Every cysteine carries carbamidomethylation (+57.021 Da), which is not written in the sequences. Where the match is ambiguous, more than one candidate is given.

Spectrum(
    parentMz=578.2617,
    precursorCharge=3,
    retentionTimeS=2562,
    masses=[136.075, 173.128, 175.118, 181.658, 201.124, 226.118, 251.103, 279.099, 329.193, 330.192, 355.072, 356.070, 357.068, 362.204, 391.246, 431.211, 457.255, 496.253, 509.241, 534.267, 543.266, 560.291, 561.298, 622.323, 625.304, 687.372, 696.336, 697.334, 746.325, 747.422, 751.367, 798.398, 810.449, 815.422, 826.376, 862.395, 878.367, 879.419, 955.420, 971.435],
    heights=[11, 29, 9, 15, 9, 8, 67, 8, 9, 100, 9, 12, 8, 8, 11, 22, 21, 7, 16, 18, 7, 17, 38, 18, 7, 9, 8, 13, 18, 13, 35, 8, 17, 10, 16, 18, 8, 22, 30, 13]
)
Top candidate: IADYGQNPQAACDGPR
P(correct): 0.90
Modified residues: only the fixed ones
Precursor mass error: -0.1 ppm
Explained intensity: 8%
Bonds covered: 4 of 15
Protein: Glutathione hydrolase proenzyme (ggtA, I6X9S5)
Species: Mycobacterium tuberculosis
Peak labels:
m/z 136.08: Y immonium
m/z 175.12: y1
m/z 329.19: y3
m/z 746.33: y7
m/z 971.44: y9
Probable second peptide in the scan: DYQELM[Oxidation]NTK [z=2] - b2 279.10, y3 362.20, y4 509.24, y5 622.32, y6 751.37, y7 879.42

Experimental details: The sample originates from Mycobacterium tuberculosis H37Rv. The digestion used trypsin. Instrument: Orbitrap Eclipse.